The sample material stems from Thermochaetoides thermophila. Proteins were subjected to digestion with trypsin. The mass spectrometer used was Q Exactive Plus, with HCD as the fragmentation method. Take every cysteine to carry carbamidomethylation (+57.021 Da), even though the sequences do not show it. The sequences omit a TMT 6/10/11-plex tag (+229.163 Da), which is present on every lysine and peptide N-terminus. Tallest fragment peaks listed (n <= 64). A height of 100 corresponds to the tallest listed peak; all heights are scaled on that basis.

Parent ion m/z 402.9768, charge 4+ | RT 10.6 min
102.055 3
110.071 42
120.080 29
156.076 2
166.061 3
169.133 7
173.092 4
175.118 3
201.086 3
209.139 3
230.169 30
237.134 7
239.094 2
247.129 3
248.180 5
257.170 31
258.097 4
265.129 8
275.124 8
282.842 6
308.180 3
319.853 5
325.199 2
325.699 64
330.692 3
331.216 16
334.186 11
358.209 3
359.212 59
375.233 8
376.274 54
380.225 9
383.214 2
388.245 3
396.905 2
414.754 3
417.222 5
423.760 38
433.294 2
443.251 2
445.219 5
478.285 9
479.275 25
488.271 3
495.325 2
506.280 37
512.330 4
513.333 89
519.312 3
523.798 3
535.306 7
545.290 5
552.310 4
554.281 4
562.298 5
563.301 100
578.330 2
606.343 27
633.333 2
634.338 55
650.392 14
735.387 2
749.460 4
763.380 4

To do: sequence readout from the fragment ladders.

Precursor m/z = 402.9768, charge = 4+, neutral mass = 1607.878 Da.

Here is the y series, read from the C-terminus and starting from water plus a proton (19.018):
y1 376.274: +357.256 = K(+229.16)
y2 513.333: +137.059 = H
y3 650.392: +137.059 = H
y4 749.460: +99.068 = V
Subtracting the last y ion from MH+: 859.43 = unidentified residues

b series, N-terminal residue first, counted from a proton (1.007):
b1 359.212: +358.205 = E with the terminal +229.16
b2 506.280: +147.068 = F
b3 563.301: +57.021 = G
b4 634.338: +71.037 = A
b5 763.380: +129.042 = E

b 763.380 plus y 749.460 differs from the neutral mass plus two protons by 97.05 = P

The peptide assignment is EFGAEPVHHK, for which the calculated mass is 1607.883 Da.

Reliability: very strong
Marked peaks: imm E at 102.055; imm H at 110.071; imm F at 120.080; internal AE-CO at 173.092; internal AE at 201.086; internal VH-CO at 209.139; whole tag at 230.169; internal VH at 237.134; internal HH-CO at 247.129; y2 2+ at 257.170; internal HH at 275.124; y5 3+ at 282.842; y3 2+ at 325.699; a1 at 331.216; internal PVH at 334.186; b1 at 359.212; y4 2+ at 375.233; y1 at 376.274; y5 2+ at 423.760; a2 at 478.285; y6-H2O 2+ at 479.275; b2-H2O at 488.271; y2-H2O at 495.325; b2 at 506.280; y2 at 513.333; y7 2+ at 523.798; a3 at 535.306; b3-H2O at 545.290; y8 2+ at 552.310; b3 at 563.301; a4 at 606.343; b4 at 634.338; y3 at 650.392; a5 at 735.387; y4 at 749.460; b5 at 763.380